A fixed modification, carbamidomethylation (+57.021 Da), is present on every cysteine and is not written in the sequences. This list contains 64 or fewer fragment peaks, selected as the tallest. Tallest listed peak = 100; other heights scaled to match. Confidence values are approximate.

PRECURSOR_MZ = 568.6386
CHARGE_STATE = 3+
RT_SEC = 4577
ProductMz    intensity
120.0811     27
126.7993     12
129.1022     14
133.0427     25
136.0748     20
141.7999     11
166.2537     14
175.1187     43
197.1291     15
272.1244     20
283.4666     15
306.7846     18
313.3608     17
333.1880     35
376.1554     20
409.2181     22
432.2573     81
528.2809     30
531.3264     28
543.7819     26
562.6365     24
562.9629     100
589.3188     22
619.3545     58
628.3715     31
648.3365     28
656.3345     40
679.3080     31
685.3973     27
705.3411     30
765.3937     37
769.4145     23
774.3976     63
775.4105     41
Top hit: RELEQICRPIFSR
Probability: 99%
PTMs: only the fixed ones | Theoretical neutral mass: 1702.8937 Da | Matched intensity: 50% | Bond coverage: 7 of 12 | Species: Homo sapiens
Interpreted peaks: 120.08 immonium F, 133.04 immonium C(cam), 175.12 y1, 409.22 y3, 528.28 b4, 562.64 p-18(3+), 562.96 p-17(3+), 619.35 y5, 648.34 b10(2+), 656.33 b5, 765.39 b12(2+), 769.41 b6, 774.40 y12(2+)

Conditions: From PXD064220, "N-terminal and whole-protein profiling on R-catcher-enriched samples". The sample material stems from Homo sapiens. Sample conditions: material: cell line lysate, R-catcher-enriched proteins; treatment: R-catcher pull-down (N-terminal arginylation binder); extract: whole-protein tryptic digest, high-pH RPLC fractionated; fraction: high-pH fraction 07. Proteins were digested with trypsin. Precursors were fragmented using HCD; instrument: Q Exactive.